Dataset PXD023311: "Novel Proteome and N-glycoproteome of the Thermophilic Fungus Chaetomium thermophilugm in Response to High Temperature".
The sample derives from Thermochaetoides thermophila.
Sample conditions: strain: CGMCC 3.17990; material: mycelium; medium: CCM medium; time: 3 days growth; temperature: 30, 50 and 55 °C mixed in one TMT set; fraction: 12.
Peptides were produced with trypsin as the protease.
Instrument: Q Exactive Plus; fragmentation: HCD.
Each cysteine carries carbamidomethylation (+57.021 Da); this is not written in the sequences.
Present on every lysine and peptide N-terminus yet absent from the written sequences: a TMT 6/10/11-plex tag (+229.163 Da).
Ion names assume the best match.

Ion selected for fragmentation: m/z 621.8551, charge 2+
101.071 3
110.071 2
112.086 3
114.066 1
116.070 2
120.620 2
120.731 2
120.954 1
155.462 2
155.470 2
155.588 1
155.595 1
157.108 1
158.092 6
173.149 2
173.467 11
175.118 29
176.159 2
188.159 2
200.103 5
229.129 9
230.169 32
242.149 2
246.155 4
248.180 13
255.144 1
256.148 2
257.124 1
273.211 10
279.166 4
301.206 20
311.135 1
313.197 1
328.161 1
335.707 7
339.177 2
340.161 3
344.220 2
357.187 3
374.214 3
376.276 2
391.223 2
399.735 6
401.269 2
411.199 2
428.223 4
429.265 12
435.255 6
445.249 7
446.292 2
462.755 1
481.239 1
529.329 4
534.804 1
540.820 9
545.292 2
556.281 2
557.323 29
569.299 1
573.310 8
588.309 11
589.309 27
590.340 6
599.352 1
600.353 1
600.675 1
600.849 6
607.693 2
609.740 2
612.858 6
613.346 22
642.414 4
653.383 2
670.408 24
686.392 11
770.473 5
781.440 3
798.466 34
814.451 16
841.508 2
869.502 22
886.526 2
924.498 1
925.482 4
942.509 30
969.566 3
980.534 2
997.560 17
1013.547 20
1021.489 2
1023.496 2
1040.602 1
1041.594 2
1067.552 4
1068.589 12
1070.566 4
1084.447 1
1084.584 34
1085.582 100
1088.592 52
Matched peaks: {"y1 +R": 175.12, "y2 +A": 246.16, "y3 +Q": 374.21, "y4 +A": 445.25, "y5 +Q": 573.31, "y6 +L": 686.39, "y7 +Q": 814.45, "y8 +Q": 942.51, "b1 +A": 301.21, "b2 +Q": 429.27, "b3 +Q": 557.32, "b4 +L": 670.41, "b5 +Q": 798.47, "b6 +A": 869.50, "b7 +Q": 997.56, "b8 +A": 1068.59, "y1-H2O": 157.11, "y1-NH3": 158.09, "y2-NH3": 229.13, "y3-NH3": 357.19, "y4-NH3": 428.22, "y5-NH3": 556.28, "y8-NH3": 925.48, "b4-NH3": 653.38, "b5-NH3": 781.44, "b7-NH3": 980.53, "a1": 273.21, "a2": 401.27, "a3": 529.33, "a4": 642.41, "a5": 770.47, "a6": 841.51, "a7": 969.57, "a8": 1040.60, "prec-H2O++": 612.86, "prec-NH3++": 613.35, "int QA": 200.10, "int QL": 242.15, "int QQ": 257.12, "int QAQ": 328.16, "Q immonium": 101.07, "R-NH3 immonium": 112.09, "tag ion": 230.17}
Proposed peptides:
#1 AQQLQAQAR | confident
PTMs: only the fixed ones; Formula: C49[13C]4H92N17[15N]O16; Monoisotopic mass: 1241.7043 Da; Explained intensity: 52%; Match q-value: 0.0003; Source protein: cAMP-independent regulatory protein (CTHT_0017060, G0S2F6); Order not shown by the fragments: none